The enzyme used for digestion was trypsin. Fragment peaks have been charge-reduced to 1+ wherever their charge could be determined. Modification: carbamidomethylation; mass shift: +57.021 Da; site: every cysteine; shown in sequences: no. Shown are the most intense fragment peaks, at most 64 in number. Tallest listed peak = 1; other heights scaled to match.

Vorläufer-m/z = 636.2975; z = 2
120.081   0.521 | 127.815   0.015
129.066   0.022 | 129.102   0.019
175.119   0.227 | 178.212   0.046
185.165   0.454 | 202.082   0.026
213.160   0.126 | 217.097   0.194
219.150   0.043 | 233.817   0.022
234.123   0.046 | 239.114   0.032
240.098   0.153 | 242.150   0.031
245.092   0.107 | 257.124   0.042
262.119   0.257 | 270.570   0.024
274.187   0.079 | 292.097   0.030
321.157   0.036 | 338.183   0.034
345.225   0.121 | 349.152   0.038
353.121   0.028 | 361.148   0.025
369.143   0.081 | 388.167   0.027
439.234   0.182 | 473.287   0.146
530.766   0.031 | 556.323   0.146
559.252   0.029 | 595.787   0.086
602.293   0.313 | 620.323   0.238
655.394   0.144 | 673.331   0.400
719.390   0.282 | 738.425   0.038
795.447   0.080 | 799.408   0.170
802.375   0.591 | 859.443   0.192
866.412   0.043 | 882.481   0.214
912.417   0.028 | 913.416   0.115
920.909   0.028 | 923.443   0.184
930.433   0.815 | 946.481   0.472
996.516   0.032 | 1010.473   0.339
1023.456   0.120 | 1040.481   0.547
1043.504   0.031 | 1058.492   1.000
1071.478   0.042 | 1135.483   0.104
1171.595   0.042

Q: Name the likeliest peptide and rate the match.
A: FNSGM[Oxidation]VM[Oxidation]QAVR (0.99)

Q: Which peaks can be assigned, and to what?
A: 120.08 -> imm(F), 175.12 -> y1, 234.12 -> a2, 245.09 -> b2-NH3, 262.12 -> b2, 274.19 -> y2, 292.10 -> int(SGM[Oxidation]), 321.16 -> a3, 345.23 -> y3, 349.15 -> b3, 388.17 -> b4-H2O, 473.29 -> y4, 556.32 -> y5-CH4SO, 620.32 -> y5, 655.39 -> y6-CH4SO, 719.39 -> y6, 859.44 -> y8-CH4SO, 866.41 -> y7, 923.44 -> y8, 946.48 -> y9-CH4SO, 1010.47 -> y9

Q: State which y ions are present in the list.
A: y1, y2, y3, y4, y5, y6, y7, y8 and y9.

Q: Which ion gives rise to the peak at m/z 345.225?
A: At m/z 345.225: y3, corresponding to the last 3 residues (AVR), charge 1+.

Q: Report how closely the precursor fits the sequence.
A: Calculated m/z 636.2972 implies an error of +0.5 ppm.